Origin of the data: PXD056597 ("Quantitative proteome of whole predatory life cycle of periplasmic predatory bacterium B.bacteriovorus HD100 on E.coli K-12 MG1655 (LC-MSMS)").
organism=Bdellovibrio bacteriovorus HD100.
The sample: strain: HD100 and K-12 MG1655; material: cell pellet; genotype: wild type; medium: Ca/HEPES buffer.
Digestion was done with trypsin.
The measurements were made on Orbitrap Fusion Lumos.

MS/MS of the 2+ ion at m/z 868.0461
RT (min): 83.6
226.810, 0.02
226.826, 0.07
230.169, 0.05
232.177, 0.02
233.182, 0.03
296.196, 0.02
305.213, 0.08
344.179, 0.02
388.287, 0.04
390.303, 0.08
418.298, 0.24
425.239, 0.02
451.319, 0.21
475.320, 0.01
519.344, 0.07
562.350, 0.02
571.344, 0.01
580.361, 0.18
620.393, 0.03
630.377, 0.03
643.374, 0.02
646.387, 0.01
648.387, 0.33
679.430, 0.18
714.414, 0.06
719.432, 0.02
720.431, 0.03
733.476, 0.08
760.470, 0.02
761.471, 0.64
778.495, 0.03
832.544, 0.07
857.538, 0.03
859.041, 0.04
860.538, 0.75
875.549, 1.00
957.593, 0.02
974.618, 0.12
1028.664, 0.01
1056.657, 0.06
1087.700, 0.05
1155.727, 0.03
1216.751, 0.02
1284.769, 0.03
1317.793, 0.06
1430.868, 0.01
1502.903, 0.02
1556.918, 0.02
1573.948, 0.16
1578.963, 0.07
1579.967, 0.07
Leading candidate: (+304.21)-LTELVPVVEK(+304.21) (high)
Mods: a TMTpro tag on the N-terminus and a TMTpro tag on K10
Molecular formula: C68[13C]14H141N13[15N]4O22
Error: -0.7 ppm
Explained intensity: 86%
Protein match: Phosphatidylglycerol--prolipoprotein diacylglyceryl transferase (lgt, P60967)
Precursor neutral mass: 1734.078 Da
Stretches of unproven order: none
Ions assigned:
296.196	internal-VPV
305.213	intact tag
344.179	internal-TEL
390.303	a_1
418.298	b_1
425.239	internal-PVVE
451.319	y_1
519.344	b_2
562.350	y_2-H2O
580.361	y_2
620.393	a_3
630.377	b_3-H2O
648.387	b_3
679.430	y_3
733.476	a_4
761.471	b_4
778.495	y_4
832.544	a_5
857.538	y_5-H2O
859.041	parent-H2O^2
860.538	b_5
875.549	y_5
957.593	b_6
974.618	y_6
1028.664	a_7
1056.657	b_7
1087.700	y_7
1155.727	b_8
1216.751	y_8
1284.769	b_9
1317.793	y_9